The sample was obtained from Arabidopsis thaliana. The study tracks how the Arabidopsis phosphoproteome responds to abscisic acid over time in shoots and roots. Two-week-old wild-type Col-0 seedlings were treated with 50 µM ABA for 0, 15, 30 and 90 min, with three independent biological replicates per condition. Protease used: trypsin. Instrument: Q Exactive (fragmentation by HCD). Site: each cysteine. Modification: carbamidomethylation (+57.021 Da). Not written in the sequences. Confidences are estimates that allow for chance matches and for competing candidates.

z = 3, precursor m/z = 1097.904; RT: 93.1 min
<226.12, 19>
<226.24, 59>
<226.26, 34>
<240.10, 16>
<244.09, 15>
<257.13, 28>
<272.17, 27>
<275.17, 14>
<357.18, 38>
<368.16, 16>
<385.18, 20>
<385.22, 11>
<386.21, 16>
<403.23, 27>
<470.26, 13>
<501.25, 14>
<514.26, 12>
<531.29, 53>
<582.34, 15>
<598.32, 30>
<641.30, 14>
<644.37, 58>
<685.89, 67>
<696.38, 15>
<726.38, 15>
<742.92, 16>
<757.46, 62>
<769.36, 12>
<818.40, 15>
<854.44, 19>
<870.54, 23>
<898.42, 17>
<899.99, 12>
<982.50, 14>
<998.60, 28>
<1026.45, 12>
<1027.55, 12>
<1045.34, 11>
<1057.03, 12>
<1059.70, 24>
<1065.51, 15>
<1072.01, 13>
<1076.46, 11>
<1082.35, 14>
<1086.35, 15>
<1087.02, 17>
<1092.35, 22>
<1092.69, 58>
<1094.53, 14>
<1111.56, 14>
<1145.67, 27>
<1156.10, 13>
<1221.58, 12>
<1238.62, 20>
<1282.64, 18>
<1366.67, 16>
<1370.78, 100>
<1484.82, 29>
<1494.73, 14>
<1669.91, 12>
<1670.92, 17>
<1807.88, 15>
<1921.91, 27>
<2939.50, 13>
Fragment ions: y2 (275.17) | y3 (403.23) | y4 (531.29) | y5 (644.37) | y6 (757.46) | y7 (870.54) | y8 (998.60) | y9 (1145.67) | y11 (1370.78) | y11++ (685.89) | y12 (1484.82) | y12++ (742.92) | y14 (1669.91) | y17++ (1027.55) | b2 (244.09) | b3 (357.18) | b4 (470.26) | b5 (598.32) | b6 (726.38) | b7 (854.44) | b8 (982.50) | b10 (1238.62) | b11 (1366.67) | b12 (1494.73) | b15 (1807.88) | b16 (1921.91) | y3-H2O (385.22) | y3-NH3 (386.21) | y4-NH3 (514.26) | b10-NH3 (1221.58) | PQ internal (226.12) | QQ internal (257.13) | QQQ internal (385.18) | PQFQ internal (501.25) | y14 iso1 (1670.92)
Best hit: QDILQQQQQQQQQGQNPQFQILLQQQK - 90%; or DQILQQQQQQQQQGQNPQFQILLQQQK - 10%
Modifications: none | Theoretical neutral mass: 3290.6756 Da | Order not shown by the fragments: Q1-D2, G14-Q15, P17-Q18, Q26-K27